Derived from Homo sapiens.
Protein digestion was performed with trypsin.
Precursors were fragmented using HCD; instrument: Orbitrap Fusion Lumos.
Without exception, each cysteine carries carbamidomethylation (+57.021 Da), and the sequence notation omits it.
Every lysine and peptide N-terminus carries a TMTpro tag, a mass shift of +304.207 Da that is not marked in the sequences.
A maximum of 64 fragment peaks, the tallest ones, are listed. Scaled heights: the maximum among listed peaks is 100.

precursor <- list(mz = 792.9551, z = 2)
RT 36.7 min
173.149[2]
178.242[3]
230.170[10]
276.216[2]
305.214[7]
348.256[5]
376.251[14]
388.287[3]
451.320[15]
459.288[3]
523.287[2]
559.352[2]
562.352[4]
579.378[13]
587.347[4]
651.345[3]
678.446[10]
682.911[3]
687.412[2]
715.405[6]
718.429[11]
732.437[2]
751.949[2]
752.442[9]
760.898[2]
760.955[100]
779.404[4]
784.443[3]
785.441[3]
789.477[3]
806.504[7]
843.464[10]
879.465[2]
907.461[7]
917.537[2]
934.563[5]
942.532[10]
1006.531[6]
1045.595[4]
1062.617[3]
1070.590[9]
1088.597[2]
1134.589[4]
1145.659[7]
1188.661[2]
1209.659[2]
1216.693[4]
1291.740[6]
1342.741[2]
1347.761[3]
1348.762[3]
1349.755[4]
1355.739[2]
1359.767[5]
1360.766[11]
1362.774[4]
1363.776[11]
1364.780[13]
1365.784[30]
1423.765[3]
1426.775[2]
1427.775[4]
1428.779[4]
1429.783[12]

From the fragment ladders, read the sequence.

For the precursor at m/z 792.9551 in charge state 2+, the neutral mass is 1583.896 Da.

The y ions, taken from the C-terminus, build up from water plus a proton (19.018):
y1 451.320: +432.302 = K(+304.21)
y2 579.378: +128.058 = Q
y3 678.446: +99.068 = V
y4 806.504: +128.058 = Q
y5 934.563: +128.059 = Q
y6 1062.617: +128.054 = Q
y7 1209.659: +147.042 = M(+15.99)
How far from the last y ion to MH+? 375.24 = A with the terminal +304.21

b ladder from the N-terminus, baseline proton = 1.007:
b1 376.251: +375.244 = A with the terminal +304.21
b2 523.287: +147.036 = M(+15.99)
b3 651.345: +128.058 = Q
b4 779.404: +128.059 = Q
b5 907.461: +128.057 = Q
b6 1006.531: +99.070 = V
b7 1134.589: +128.058 = Q
Remainder from the last b ion to MH+ minus water: 432.30 = K(+304.21)

Match = AM[+15.9949]QQQVQK, mass (calc.) = 1583.895 Da.

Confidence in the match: near certain
Fragment annotation:
y1: 451.320
y2: 579.378
y3: 678.446
y4: 806.504
y5: 934.563
y6: 1062.617
y7: 1209.659
b1: 376.251
b2: 523.287
b3: 651.345
b4: 779.404
b5: 907.461
b6: 1006.531
b7: 1134.589
y2-NH3: 562.352
y4-NH3: 789.477
y5-NH3: 917.537
y6-NH3: 1045.595
y7-CH4SO: 1145.659
b2-CH4SO: 459.288
b3-CH4SO: 587.347
b4-CH4SO: 715.405
b5-CH4SO: 843.464
b6-CH4SO: 942.532
b7-CH4SO: 1070.590
a1: 348.256
a5: 879.465
precursor-CH4SO++: 760.955
precursor-NH3++: 784.443
whole tag: 305.214